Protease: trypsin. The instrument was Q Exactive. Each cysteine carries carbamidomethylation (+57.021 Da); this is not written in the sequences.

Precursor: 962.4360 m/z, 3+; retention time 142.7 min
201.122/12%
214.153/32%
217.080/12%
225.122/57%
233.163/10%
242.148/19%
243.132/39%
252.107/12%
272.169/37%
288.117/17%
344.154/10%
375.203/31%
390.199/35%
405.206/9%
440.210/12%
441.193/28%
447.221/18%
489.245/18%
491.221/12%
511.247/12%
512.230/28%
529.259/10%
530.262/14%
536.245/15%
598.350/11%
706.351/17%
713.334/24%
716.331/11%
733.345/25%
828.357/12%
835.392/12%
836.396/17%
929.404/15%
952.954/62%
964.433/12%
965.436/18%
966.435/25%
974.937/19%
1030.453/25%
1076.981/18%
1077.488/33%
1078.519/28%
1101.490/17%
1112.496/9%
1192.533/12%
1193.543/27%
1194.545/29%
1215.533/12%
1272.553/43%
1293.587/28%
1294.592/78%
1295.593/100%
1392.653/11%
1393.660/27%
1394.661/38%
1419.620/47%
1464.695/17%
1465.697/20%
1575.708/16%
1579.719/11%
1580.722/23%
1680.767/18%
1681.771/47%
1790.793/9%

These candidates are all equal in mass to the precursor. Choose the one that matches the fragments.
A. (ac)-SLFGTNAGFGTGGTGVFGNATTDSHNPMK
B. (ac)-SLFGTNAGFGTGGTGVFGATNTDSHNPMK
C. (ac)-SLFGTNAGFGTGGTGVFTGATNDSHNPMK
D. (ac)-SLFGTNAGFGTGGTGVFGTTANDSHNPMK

(ac)-SLFGTNAGFGTGGTGVFGNATTDSHNPMK (A). How many b and y ions does each candidate match? 19 for A, 17 for B, 15 for C and 16 for D.

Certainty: high, 90%
Fragment assignments: 375.203 y3 +PMK, 489.245 y4 +N, 713.334 y6 +SH, 828.357 y7 +D, 929.404 y8 +T, 1030.453 y9 +T, 1101.490 y10 +A, 1215.533 y11 +N, 1272.553 y12 +G, 1419.620 y13 +F, 1575.708 y15 +GV, 1790.793 y18 +GGT, 974.937 y20^2 +GT, 1076.981 y22^2 +GF, 1112.496 y23^2 +A, 243.132 b2 +(ac)-SL, 390.199 b3 +F, 447.221 b4 +G, 733.345 b7 +TNA, 225.122 b2-H2O, 530.262 b5-H2O, 1077.488 b11-H2O, 217.080 int(TD), 252.107 int(HN), 344.154 int(GTNA), 405.206 int(TGVF)